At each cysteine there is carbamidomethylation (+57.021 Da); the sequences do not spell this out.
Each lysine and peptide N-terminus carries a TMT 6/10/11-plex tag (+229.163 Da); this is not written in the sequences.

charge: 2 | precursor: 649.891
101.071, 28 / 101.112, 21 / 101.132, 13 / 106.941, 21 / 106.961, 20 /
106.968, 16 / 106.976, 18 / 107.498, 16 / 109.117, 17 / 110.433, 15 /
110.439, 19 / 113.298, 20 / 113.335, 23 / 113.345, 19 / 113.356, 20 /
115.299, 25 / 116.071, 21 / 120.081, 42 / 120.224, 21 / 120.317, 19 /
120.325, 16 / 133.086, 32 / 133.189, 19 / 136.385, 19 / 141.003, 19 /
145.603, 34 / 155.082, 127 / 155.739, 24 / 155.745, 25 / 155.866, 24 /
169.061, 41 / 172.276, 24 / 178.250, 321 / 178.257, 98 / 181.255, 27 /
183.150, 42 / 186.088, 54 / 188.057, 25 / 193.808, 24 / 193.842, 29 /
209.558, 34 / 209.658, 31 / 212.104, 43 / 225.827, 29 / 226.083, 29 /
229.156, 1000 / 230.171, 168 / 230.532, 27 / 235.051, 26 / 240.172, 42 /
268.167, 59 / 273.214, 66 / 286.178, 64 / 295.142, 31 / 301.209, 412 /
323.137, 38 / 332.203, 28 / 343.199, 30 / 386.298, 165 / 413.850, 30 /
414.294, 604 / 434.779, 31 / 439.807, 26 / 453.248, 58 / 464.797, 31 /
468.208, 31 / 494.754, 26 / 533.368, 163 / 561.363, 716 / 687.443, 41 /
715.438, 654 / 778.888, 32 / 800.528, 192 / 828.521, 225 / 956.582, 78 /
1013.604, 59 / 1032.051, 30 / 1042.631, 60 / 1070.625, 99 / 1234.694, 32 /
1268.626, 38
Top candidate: AIFPGIQGGPL 0.99
Cleavages seen: 8 of 10
Protein: Serine hydroxymethyltransferase (glyA, B8FZ69)
Position in protein: 253-263
Species: Desulfitobacterium hafniense
Neutral mass: 1297.767 Da
Identified fragments: immonium Q = 101.071, immonium F = 120.081, internal PG = 155.082, internal QG = 186.088, internal GGP = 212.104, y(2) = 229.156, tag ion = 230.171, y(3)-H2O = 268.167, a(1) = 273.214, y(3) = 286.178, b(1) = 301.209, y(4) = 343.199, a(2) = 386.298, b(2) = 414.294, internal PGIQG = 453.248, a(3) = 533.368, b(3) = 561.363, a(5) = 687.443, b(5) = 715.438, a(6) = 800.528, b(6) = 828.521, b(7) = 956.582, b(8) = 1013.604, a(9) = 1042.631, b(9) = 1070.625

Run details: Sample from Desulfitobacterium hafniense DCB-2. The sample was digested using trypsin. Data were collected with HCD fragmentation on Orbitrap Fusion Lumos.